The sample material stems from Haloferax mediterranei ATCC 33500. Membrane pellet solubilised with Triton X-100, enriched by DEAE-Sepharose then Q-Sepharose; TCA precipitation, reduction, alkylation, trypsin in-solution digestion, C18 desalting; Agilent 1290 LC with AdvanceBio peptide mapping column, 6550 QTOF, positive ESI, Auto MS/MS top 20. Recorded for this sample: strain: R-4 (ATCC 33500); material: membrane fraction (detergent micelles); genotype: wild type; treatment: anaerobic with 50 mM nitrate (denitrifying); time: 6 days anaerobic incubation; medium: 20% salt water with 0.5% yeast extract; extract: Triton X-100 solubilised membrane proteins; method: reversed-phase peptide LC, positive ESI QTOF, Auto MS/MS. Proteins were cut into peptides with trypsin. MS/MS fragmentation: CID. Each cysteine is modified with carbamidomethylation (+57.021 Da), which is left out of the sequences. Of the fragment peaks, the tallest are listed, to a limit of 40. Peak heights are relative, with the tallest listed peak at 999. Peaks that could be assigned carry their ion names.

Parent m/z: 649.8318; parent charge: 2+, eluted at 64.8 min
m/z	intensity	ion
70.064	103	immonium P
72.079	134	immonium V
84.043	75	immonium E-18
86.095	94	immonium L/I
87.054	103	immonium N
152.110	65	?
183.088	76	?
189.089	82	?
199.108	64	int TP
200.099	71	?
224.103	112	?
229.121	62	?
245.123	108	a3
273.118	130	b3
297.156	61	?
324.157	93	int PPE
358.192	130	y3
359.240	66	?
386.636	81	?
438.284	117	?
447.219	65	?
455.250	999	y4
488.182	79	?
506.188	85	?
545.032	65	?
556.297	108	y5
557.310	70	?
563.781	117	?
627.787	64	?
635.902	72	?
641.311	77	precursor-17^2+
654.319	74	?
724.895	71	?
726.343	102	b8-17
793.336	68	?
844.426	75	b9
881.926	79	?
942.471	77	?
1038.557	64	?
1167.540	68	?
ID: SANLSGNVTPPEL
Confidence in the match: likely, 75%
Other possibilities: something else (long shot, 25%)